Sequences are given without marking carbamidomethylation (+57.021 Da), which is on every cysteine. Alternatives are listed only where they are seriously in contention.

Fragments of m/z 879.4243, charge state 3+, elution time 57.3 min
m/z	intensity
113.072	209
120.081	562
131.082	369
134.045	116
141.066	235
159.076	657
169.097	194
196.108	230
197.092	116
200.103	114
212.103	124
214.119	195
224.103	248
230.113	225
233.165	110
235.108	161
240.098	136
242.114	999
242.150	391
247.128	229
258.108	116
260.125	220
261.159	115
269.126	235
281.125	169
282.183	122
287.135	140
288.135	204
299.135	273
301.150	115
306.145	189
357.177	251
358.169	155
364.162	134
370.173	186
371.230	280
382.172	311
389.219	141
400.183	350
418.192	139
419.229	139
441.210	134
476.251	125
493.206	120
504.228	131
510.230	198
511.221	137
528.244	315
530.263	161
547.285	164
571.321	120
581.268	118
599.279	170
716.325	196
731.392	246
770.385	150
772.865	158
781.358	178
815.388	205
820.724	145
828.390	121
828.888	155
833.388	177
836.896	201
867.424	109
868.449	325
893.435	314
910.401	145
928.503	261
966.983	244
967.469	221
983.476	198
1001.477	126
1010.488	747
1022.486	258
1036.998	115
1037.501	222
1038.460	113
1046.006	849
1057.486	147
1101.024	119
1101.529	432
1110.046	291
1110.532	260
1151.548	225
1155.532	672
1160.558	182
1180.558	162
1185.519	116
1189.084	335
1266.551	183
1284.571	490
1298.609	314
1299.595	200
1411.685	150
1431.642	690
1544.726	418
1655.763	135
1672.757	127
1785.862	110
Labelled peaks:
ion	m/z
b3-H2O+	242.114
y18++	1046.006
y17++	1010.488
y12+	1431.642
y10+	1155.532
b2+	159.076
Imm-F	120.081
y11+	1284.571
y19-NH3++	1101.529
y13+	1544.726
internal LQ	242.150
a2+	131.082
b5-H2O+	400.183
y21++	1189.084
y7+	868.449
b6-H2O+	528.244
y15++	893.435
y19++	1110.046
b4-H2O+	299.135
y3-H2O+	357.177
y6+	731.392
y16++	966.983
b2-H2O+	141.066
internal GTQ-H2O	269.126
y2+	247.128
y20-H2O++	1151.548
internal TQ	230.113
y18-NH3++	1037.501
b3+	260.125
internal ASF-H2O	288.135
y14++	836.896
y8+	983.476
y12++	716.325
internal ASF	306.145
y11-H2O+	1266.551
y20++	1160.558
b9-H2O+	833.388
b7-H2O+	599.279
y21-NH3++	1180.558
internal SF	235.108
y13++	772.865
y14-NH3++ 13C	828.888
internal FLQ	389.219
internal GTQ	287.135
internal ASFL	419.229
b5+	418.192
internal EQ-H2O	240.098
y14-NH3+	1655.763
y4+	504.228
y17-H2O++	1001.477
internal SFLQ	476.251
internal TQ-H2O	212.103
y14-NH3++	828.390
y19-H2O++	1101.024
y1+	134.045
internal EQ	258.108
y18-H2O++	1036.998
internal FL	261.159
internal TQA	301.150
internal QA	200.103
internal FL-CO	233.165
y15+	1785.862
Possible sequences:
  GTTGTQASFLQLFEGDDHKVEQLD (0.99)
PTMs: none; Mass error: +4.1 ppm; Share of listed intensity explained: 71%; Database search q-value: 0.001; From protein: Adenylosuccinate lyase (ADSL, P30566); Protein positions: 200-223; Cleavage: one end was not made by the enzyme; Stretches of unproven order: G1-T2, G15-D16, K19-V20, E21-Q22

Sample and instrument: The material is from Homo sapiens. Protease for the digest: trypsin. Fragmentation by HCD; spectra measured on Q Exactive.